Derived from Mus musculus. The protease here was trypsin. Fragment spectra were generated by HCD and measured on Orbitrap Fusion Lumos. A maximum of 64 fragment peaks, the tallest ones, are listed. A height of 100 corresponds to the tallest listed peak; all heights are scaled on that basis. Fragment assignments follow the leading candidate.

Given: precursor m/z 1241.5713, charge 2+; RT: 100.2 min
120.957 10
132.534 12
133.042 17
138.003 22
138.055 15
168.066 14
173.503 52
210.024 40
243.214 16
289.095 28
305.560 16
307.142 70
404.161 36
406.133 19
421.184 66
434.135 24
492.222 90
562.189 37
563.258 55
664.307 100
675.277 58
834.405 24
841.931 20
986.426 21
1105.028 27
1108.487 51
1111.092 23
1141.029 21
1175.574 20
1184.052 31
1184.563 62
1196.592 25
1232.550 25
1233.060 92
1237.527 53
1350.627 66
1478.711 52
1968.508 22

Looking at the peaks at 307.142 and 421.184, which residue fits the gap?
Here the gap is 114.042, a match for asparagine (N) with its residue mass of 114.043.

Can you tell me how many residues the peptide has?
Number of residues: 22.

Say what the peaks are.
133.042 is immonium C(cam); 289.095 is int(C(cam)Q); 307.142 is y2; 404.161 is y3-NH3; 421.184 is y3; 434.135 is b4; 492.222 is y4; 562.189 is b5; 563.258 is y5; 664.307 is y6; 675.277 is b6; 834.405 is y8; 986.426 is b9-H2O; 1105.028 is y19++; 1108.487 is y10; 1184.052 is y21++; 1184.563 is y21++ M+1; 1232.550 is precursor-H2O++; 1233.060 is precursor-NH3++; 1237.527 is y11; 1350.627 is y12; 1478.711 is y13

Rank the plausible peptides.
  DSAC(cam)QLESLKLENC(cam)GITAANC(cam)K (99%)

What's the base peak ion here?
The peak at m/z 664.307 comes from y6, that is, the last 6 residues (TAANCK), charge 1+.

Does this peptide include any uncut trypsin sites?
1: after K10.